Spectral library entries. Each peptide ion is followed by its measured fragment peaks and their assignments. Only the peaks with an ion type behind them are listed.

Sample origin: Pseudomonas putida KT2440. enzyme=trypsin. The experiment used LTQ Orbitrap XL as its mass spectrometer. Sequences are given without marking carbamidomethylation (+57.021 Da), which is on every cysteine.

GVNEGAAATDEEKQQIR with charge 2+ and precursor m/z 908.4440
175.1194/13 [y1] 244.0910/15 [int(NE)] 271.1381/20 [b3] 544.3178/12 [y4] 582.2529/12 [b7-NH3] 644.8320/12 [y11^2+]
708.8583/24 [y13^2+] 773.3801/14 [y14^2+] 830.4000/44 [y15^2+] 899.4381/14 [p-H2O^2+] 899.9427/20 [p-H2O^2+ isotope] 930.4933/11 [y7]
1045.5292/34 [y8] 1146.5747/90 [y9] 1217.6128/100 [y10] 1288.6473/97 [y11] 1359.6973/14 [y12] 1416.7083/50 [y13]
Confidence: confident